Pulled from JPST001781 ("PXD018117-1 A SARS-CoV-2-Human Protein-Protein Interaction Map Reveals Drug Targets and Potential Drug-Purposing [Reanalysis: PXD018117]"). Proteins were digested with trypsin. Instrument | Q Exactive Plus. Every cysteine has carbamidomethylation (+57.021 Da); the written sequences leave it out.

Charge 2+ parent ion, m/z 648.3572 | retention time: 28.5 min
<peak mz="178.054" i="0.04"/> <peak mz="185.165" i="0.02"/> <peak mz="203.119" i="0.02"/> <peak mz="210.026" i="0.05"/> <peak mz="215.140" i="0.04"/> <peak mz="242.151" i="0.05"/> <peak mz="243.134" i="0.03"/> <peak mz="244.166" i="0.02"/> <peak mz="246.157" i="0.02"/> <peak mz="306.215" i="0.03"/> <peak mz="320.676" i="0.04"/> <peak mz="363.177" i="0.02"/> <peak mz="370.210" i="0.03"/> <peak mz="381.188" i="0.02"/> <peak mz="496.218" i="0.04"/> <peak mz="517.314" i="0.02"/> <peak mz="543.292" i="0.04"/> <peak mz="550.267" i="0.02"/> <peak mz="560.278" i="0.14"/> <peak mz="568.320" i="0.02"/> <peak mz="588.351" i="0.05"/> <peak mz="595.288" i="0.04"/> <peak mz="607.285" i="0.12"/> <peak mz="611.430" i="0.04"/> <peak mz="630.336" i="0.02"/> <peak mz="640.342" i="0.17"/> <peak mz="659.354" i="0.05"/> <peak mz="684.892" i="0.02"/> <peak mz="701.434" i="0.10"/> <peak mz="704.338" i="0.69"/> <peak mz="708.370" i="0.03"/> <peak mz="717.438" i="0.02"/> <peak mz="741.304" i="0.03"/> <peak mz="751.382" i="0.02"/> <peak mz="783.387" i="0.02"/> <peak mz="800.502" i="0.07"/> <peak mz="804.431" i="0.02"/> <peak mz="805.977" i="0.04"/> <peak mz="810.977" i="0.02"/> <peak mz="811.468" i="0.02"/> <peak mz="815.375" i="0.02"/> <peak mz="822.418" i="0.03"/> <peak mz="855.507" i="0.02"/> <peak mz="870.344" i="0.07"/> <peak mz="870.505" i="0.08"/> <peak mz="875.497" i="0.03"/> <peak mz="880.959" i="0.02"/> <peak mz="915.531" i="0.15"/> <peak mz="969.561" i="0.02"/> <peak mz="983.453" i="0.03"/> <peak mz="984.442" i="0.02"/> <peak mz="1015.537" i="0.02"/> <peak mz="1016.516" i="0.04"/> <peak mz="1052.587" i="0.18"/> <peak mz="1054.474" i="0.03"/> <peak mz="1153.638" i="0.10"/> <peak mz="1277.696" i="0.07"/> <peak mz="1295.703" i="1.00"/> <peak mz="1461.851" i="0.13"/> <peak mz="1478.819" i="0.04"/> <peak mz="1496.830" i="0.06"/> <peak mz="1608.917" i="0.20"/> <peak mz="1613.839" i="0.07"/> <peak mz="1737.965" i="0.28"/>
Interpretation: AATHDVLAGLTAR - very high, 99%
Modifications: none; Precursor mass error: +0.4 ppm; Intensity explained: 17%; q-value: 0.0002; Stretches of unproven order: G9-T11, A12-R13
Fragment assignments:
246.157: y(2)
363.177: b(4)-H2O
381.188: b(4)
496.218: b(5)
517.314: y(5)
568.320: y(11)-H2O^2
588.351: y(6)
595.288: b(6)
701.434: y(7)
708.370: b(7)
800.502: y(8)
915.531: y(9)
1052.587: y(10)
1153.638: y(11)